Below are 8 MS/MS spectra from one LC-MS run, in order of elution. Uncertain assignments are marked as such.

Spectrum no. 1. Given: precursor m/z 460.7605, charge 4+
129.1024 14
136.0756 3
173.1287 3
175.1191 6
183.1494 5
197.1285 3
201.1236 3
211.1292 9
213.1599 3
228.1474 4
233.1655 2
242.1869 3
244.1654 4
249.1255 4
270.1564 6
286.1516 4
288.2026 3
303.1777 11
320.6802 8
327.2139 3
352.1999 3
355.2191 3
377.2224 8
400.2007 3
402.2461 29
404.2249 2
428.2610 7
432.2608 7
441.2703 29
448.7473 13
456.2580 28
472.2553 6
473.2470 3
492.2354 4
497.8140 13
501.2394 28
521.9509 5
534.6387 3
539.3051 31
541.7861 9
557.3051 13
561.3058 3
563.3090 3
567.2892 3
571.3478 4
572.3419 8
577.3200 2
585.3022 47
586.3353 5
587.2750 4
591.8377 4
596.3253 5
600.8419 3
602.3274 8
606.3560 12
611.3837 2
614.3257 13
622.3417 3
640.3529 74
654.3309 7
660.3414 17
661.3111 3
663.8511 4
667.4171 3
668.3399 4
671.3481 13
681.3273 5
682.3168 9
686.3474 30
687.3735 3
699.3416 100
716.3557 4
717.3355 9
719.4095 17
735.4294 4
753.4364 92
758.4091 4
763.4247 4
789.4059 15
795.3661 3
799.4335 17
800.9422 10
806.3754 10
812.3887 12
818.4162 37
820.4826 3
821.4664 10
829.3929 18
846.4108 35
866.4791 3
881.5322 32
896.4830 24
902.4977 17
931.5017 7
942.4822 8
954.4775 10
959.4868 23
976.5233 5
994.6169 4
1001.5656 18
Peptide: ARVEENFLKLTHVQR
Assignment confidence: 0.99
PTMs: none
Precursor mass error: +0.7 ppm
Intensity explained: 59%
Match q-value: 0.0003
Precursor neutral mass: 1839.013 Da
Fragment annotation: 699.3416 is b6, 753.4364 is y6, 640.3529 is y5, 585.3022 is b5, 818.4162 is a7, 846.4108 is b7, 881.5322 is y7, 539.3051 is y4, 441.2703 is y7^2+, 402.2461 is y3, 456.2580 is b4, 959.4868 is b8, 497.8140 is y8^2+, 671.3481 is a6, 557.3051 is a5, 303.1777 is y2, 682.3168 is b6-17, 320.6802 is y5^2+, 377.2224 is y6^2+, 428.2610 is a4, 931.5017 is a8, 432.2608 is y7-18^2+, 175.1191 is y1, 270.1564 is y4^2+, 681.3273 is b6-18, 286.1516 is y2-17, 571.3478 is y9^2+, 994.6169 is y8, 735.4294 is y6-18, 228.1474 is b2, 591.8377 is b10-18^2+, 600.8419 is b10^2+, 327.2139 is b3, 622.3417 is y5-18, 352.1999 is int. LTH, 242.1869 is int. LK, 567.2892 is b5-18

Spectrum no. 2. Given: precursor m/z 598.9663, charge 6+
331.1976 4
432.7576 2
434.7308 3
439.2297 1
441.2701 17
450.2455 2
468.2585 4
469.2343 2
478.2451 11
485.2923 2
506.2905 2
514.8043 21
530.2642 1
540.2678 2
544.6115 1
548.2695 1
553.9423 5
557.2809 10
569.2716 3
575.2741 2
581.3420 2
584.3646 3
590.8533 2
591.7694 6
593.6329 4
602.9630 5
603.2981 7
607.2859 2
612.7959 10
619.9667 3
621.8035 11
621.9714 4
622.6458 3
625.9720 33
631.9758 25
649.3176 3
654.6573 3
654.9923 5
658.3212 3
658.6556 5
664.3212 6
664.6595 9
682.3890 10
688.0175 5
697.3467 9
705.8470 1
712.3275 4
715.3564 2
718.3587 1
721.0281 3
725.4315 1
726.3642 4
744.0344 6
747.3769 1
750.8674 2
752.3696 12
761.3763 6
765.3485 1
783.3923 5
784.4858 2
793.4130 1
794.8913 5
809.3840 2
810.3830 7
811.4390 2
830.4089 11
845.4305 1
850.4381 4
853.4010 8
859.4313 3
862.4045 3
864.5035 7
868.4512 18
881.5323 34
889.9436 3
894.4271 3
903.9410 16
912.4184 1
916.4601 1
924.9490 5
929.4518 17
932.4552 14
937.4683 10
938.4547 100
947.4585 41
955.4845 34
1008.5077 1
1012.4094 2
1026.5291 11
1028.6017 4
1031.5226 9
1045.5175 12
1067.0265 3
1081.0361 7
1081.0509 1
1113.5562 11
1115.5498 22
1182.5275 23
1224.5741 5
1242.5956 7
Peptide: GLSDHRTYHDLRHAFSPVASVESASGETLHSPK
Assignment confidence: 0.99
PTMs: none
Precursor mass error: +1.0 ppm
Intensity explained: 62%
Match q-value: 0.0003
Precursor neutral mass: 3587.754 Da
Fragment annotation: 938.4547 is y9-17, 947.4585 is b16^2+, 955.4845 is y9, 631.9758 is b16^3+, 1182.5275 is b10, 1115.5498 is b20-18^2+, 868.4512 is y8, 903.9410 is b15^2+, 1045.5175 is b18^2+, 1113.5562 is y11, 830.4089 is b14^2+, 621.8035 is y12^2+, 478.2451 is y9^2+, 1026.5291 is y10, 682.3890 is y6, 612.7959 is y12-18^2+, 557.2809 is y11^2+, 937.4683 is y9-18, 697.3467 is b18^3+, 664.6595 is b17^3+ iso1, 603.2981 is b15^3+ iso1, 1081.0361 is b19^2+, 1242.5956 is y12, 591.7694 is b10^2+, 664.3212 is b17^3+, 553.9423 is b14^3+, 794.8913 is b13^2+, 1224.5741 is y12-18, 602.9630 is b15^3+, 331.1976 is y3, 468.2585 is y4, 726.3642 is b12^2+, 850.4381 is y8-18, 721.0281 is b19^3+, 434.7308 is y8^2+, 450.2455 is y4-18, 581.3420 is y5, 811.4390 is y7, 530.2642 is b13^3+, 548.2695 is y11-18^2+, 1008.5077 is y10-18, 793.4130 is y7-18, 439.2297 is int. TLHS, 705.8470 is y14-18^2+

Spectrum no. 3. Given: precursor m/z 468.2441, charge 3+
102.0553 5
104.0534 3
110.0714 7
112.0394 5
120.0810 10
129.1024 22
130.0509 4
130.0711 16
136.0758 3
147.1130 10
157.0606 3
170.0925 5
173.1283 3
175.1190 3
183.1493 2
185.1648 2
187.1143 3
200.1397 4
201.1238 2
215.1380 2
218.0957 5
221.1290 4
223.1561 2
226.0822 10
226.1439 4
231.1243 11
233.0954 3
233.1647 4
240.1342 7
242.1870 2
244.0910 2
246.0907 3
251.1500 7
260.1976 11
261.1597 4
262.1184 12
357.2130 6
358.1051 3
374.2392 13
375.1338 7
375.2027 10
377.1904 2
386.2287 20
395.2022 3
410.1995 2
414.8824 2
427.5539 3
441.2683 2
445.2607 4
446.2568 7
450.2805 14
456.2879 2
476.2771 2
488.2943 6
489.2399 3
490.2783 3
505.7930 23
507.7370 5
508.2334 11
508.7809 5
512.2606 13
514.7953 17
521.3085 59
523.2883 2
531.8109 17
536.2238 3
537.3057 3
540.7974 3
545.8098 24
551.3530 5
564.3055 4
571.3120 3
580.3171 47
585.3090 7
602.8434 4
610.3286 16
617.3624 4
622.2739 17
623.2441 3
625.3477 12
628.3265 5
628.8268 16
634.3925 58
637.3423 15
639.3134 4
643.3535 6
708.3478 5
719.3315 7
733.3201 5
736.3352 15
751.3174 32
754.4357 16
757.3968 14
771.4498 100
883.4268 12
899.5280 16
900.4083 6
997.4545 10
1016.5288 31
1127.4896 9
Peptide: [+42.0106]-SNMEKHLFNLK
Assignment confidence: 0.99
PTMs: acetylation on the N-terminus
Precursor mass error: +2.1 ppm
Intensity explained: 60%
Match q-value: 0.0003
Precursor neutral mass: 1401.710 Da
Fragment annotation: 771.4498 is y6, 521.3085 is y4, 634.3925 is y5, 580.3171 is y9^2+, 751.3174 is b6-18, 505.7930 is y8-18^2+, 129.1024 is y1-18, 386.2287 is y6^2+, 514.7953 is y8^2+, 754.4357 is y6-17, 628.8268 is y10-17^2+, 637.3423 is y10^2+, 450.2805 is y7^2+, 374.2392 is y3, 512.2606 is int. HLFN, 262.1184 is int. FN, 260.1976 is y2, 147.1130 is y1, 375.2027 is int. LFN, 226.0822 is b2-18, 120.0810 is imm. F, 375.1338 is b3, 110.0714 is imm. H, 251.1500 is int. HL, 357.2130 is y3-17, 102.0553 is a1, 218.0957 is int. NM-28, 628.3265 is y10-18^2+, 130.0509 is b1, 617.3624 is y5-17, 261.1597 is y4^2+, 571.3120 is y9-18^2+, 104.0534 is imm. M, 358.1051 is b3-17, 246.0907 is int. NM, 395.2022 is int. EKH, 223.1561 is int. HL-28, 244.0910 is b2, 242.1870 is y2-18, 377.1904 is int. EKH-18

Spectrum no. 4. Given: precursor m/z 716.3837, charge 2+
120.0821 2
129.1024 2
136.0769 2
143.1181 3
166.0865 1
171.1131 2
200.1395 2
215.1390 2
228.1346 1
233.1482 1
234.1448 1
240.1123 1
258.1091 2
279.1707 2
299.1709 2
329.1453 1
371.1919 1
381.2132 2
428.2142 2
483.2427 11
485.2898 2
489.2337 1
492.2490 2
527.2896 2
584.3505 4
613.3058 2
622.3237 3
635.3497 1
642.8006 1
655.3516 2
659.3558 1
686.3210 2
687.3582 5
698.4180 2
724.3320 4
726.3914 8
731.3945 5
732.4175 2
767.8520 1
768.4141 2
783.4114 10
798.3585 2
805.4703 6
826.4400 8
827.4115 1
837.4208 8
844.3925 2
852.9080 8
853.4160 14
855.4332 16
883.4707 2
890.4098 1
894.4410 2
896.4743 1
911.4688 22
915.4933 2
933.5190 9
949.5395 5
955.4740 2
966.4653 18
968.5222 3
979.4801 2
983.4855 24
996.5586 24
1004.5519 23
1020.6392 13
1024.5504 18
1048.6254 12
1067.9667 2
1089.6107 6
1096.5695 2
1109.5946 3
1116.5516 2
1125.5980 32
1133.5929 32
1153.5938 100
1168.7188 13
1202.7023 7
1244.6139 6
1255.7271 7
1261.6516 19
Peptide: unassigned
Precursor neutral mass: 1430.753 Da

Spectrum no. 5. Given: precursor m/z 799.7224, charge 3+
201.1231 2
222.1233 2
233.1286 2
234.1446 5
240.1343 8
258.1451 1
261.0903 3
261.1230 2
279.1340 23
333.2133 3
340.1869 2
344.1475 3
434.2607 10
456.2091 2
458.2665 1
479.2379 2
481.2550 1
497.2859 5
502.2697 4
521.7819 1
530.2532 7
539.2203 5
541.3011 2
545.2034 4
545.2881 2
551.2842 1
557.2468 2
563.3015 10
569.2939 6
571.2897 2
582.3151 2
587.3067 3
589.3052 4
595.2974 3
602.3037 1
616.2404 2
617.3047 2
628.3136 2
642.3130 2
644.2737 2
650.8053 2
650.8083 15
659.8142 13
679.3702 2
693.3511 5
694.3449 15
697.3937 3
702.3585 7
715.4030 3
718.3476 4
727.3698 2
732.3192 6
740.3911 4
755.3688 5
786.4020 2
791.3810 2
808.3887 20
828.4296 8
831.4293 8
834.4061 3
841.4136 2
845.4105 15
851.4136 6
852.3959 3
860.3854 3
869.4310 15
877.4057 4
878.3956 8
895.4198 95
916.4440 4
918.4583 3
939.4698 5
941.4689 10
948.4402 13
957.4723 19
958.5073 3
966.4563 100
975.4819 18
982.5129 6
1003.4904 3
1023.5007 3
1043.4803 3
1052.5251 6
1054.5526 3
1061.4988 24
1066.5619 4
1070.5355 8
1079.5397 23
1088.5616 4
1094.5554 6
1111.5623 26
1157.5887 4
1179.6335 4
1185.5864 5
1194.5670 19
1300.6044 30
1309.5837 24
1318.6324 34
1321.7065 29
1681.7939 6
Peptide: EKSELKMEIDDLASNMETVSK
Assignment confidence: 0.99
PTMs: none
Precursor mass error: +0.1 ppm
Intensity explained: 60%
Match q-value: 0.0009
Precursor neutral mass: 2396.145 Da
Fragment annotation: 966.4563 is y9, 895.4198 is y8, 1300.6044 is b11-18, 1061.4988 is y19-18^2+, 1309.5837 is y12, 1079.5397 is y10, 808.3887 is y7, 1194.5670 is y11, 957.4723 is b8-18, 975.4819 is b8, 694.3449 is y6, 650.8083 is b11-18^2+, 659.8142 is b11^2+, 948.4402 is y9-18, 563.3015 is y5, 434.2607 is y4, 878.3956 is y8-17, 828.4296 is b7-18, 240.1343 is b2-18, 569.2939 is b5-18, 234.1446 is y2, 1185.5864 is b10-18, 877.4057 is y8-18, 1088.5616 is b9, 502.2697 is int. ELKM, 344.1475 is int. IDD, 333.2133 is y3, 261.0903 is int. ME, 587.3067 is b5, 697.3937 is b6-18, 715.4030 is b6, 545.2881 is y5-18, 456.2091 is b4-18, 201.1231 is int. TV, 479.2379 is b8-18^2+, 258.1451 is b2, 602.3037 is b10^2+

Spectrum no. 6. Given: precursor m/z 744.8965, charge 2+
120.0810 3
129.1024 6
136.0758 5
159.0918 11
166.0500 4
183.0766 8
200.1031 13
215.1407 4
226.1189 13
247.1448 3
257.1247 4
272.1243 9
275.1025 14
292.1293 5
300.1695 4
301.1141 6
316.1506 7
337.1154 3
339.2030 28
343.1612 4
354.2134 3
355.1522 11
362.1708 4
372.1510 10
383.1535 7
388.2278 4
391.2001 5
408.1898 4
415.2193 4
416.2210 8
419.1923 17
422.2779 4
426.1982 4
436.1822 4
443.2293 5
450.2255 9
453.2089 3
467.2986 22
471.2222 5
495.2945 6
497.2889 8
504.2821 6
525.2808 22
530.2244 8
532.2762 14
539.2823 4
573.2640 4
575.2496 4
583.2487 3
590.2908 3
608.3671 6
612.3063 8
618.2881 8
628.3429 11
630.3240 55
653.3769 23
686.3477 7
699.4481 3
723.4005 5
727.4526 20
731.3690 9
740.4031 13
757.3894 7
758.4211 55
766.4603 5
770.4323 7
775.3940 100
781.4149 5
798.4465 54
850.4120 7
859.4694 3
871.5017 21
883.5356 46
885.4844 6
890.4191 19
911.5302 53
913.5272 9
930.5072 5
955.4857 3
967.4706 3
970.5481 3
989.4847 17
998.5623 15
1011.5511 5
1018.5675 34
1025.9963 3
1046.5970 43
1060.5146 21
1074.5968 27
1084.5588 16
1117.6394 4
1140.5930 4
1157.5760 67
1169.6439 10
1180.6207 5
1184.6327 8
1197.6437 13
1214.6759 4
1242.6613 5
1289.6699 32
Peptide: AQGDVFIKPQLWS
Assignment confidence: 0.99
PTMs: none
Precursor mass error: +0.8 ppm
Intensity explained: 34%
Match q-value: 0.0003
Precursor neutral mass: 1487.778 Da
Fragment annotation: 758.4211 is y6, 630.3240 is y5, 1018.5675 is y8, 1289.6699 is y11, 339.2030 is int. PQL, 467.2986 is int. IKPQ, 525.2808 is int. PQLW, 871.5017 is y7, 419.1923 is int. GDVF, 1197.6437 is b11, 740.4031 is y6-18, 200.1031 is b2, 159.0918 is imm. W, 372.1510 is b4, 731.3690 is b7, 272.1243 is int. GDV, 612.3063 is y5-18, 618.2881 is b6, 183.0766 is b2-17, 301.1141 is int. QGD, 292.1293 is y2, 471.2222 is b5, 1180.6207 is b11-17, 257.1247 is b3, 362.1708 is int. DVF, 1117.6394 is y9, 590.2908 is a6, 120.0810 is imm. F, 453.2089 is b5-18, 859.4694 is b8, 354.2134 is int. KPQ

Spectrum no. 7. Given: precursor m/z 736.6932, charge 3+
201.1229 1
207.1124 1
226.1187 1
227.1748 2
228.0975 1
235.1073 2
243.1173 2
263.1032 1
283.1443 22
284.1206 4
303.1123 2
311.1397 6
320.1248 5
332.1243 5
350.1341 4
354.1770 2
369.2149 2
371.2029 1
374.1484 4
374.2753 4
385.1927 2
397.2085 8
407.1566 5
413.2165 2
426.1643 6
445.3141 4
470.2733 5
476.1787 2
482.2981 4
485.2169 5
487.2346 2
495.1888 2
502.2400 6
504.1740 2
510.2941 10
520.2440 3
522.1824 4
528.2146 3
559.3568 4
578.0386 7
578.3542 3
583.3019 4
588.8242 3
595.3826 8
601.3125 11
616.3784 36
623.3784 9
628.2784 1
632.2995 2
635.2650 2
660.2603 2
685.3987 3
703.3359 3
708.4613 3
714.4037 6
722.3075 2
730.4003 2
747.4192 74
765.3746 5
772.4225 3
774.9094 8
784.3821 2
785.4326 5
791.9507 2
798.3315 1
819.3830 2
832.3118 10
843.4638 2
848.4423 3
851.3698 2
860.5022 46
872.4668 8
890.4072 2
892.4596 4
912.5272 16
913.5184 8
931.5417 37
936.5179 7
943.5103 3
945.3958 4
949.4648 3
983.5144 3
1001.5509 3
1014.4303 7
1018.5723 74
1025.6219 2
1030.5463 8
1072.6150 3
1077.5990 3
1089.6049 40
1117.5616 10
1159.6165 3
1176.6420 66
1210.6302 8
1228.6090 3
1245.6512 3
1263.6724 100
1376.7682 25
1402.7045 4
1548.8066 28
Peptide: YFDSFGDLSSASAIMGNAKVK
Assignment confidence: 0.99
PTMs: none
Precursor mass error: +0.4 ppm
Intensity explained: 72%
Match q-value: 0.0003
Precursor neutral mass: 2207.058 Da
Fragment annotation: 1263.6724 is y13, 1018.5723 is y10, 747.4192 is y7, 1176.6420 is y12, 860.5022 is y8, 1089.6049 is y11, 931.5417 is y9, 616.3784 is y6, 1548.8066 is y16, 1376.7682 is y14, 283.1443 is a2, 832.3118 is b7, 774.9094 is y16^2+, 1014.4303 is b9-18, 426.1643 is b3, 311.1397 is b2, 407.1566 is int. DSFG, 320.1248 is int. FGD, 332.1243 is int. FDS-18, 445.3141 is y4, 374.2753 is y3, 374.1484 is int. MGNA, 559.3568 is y5, 945.3958 is b8, 350.1341 is int. FDS, 848.4423 is y17^2+, 1001.5509 is y10-17, 1159.6165 is y12-17, 588.8242 is y12^2+, 949.4648 is y19^2+, 235.1073 is int. SF, 660.2603 is b5, 495.1888 is b4-18, 303.1123 is int. MGN, 201.1229 is int. LS, 207.1124 is int. SF-28, 263.1032 is int. FD, 371.2029 is int. GNAK

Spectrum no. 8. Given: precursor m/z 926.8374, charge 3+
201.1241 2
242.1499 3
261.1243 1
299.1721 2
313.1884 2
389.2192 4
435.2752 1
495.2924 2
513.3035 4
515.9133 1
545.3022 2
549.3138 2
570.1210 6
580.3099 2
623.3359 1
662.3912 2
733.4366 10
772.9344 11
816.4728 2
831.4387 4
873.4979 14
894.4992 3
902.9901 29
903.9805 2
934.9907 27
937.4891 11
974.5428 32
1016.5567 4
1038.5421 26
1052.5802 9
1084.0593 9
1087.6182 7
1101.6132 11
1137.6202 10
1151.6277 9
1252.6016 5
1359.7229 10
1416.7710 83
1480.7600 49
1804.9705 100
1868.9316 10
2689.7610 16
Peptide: SLLQAVANLPYKGGNTLTGM[+15.9949]ALNFIR
Assignment confidence: 0.90
PTMs: oxidation on M20
Precursor mass error: +0.2 ppm
Intensity explained: 79%
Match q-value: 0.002
Precursor neutral mass: 2777.490 Da
Fragment annotation: 1804.9705 is y17-64, 1416.7710 is y14-64, 1480.7600 is y14, 974.5428 is y9-64, 902.9901 is y17-64^2+, 934.9907 is y17^2+, 1038.5421 is y9, 873.4979 is y8-64, 937.4891 is y8, 733.4366 is y6, 1084.0593 is y20^2+, 1151.6277 is y10, 389.2192 is int. PYK, 513.3035 is b5, 242.1499 is int. AVA, 816.4728 is y7-64, 662.3912 is y5, 201.1241 is b2, 495.2924 is b5-18, 549.3138 is y4, 299.1721 is int. QAV, 313.1884 is int. LQA, 435.2752 is y3

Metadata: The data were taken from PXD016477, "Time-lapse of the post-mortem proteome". The analysed material came from Mus musculus. Sample conditions: strain: CBB6F1; material: mandible (dentary); genotype: wild type; treatment: post-mortem at 21 °C; time: 24 h post-mortem. The digestion used trypsin. Instrument used: Q Exactive.